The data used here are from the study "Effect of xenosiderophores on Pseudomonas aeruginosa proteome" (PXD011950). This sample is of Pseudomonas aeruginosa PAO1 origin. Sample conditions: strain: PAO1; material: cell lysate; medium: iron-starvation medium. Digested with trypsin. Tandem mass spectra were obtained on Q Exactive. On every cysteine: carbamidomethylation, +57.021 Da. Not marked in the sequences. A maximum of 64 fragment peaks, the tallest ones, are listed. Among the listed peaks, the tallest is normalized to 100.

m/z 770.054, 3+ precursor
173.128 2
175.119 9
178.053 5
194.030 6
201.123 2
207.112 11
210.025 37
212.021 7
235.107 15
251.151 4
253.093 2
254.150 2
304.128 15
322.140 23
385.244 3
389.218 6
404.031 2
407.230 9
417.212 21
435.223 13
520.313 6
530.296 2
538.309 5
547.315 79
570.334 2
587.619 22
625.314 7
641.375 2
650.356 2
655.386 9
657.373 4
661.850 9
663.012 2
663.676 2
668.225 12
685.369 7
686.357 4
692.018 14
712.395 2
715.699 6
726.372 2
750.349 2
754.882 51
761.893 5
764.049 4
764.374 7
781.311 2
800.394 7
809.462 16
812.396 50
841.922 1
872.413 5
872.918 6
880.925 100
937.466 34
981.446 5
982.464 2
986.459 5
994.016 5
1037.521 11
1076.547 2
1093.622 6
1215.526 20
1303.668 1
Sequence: YASLIHDGEGGDQRPAAPQGLR, high, 99%
Elemental formula: C98H154N32O33; Calculated mass: 2307.1356 Da; Intensity explained: 80%; Bond coverage: 15 of 21; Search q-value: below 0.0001; Protein match: chitinase (chiC, Q9I1H5); Protein's organism: Pseudomonas aeruginosa; Measured neutral mass: 2307.140 Da; Stretches of unproven order: G10-D12, Q13-R14, P15-A16, P18-Q19, G20-L21
Annotation: 880.93 (y17²⁺); 547.32 (y10²⁺); 754.88 (y15²⁺); 812.40 (y16²⁺); 937.47 (y18²⁺); 322.14 (b3); 417.21 (b4-H2O); 1215.53 (b12); 809.46 (y8); 304.13 (b3-H2O); 235.11 (b2); 692.02 (y20³⁺); 435.22 (b4); 1037.52 (y20²⁺); 207.11 (a2); 407.23 (a4); 661.85 (y13²⁺); 175.12 (y1); 800.39 (b7); 685.37 (b6); 764.37 (p-NH3³⁺); 1093.62 (y10); 872.92 (y17-NH3²⁺ 13C); 715.70 (y21³⁺); 986.46 (b9); 994.02 (y19²⁺); 872.41 (y17-NH3²⁺); 764.05 (p-H2O³⁺); 657.37 (a6); 251.15 (int(IH)); 385.24 (int(ASLI)); 253.09 (int(HD)); 663.01 (y19³⁺); 201.12 (int(SL)); 570.33 (y5); 530.30 (b5-H2O); 726.37 (y14²⁺); 982.46 (b19²⁺); 750.35 (b14²⁺); 641.38 (y6); 173.13 (int(SL-CO))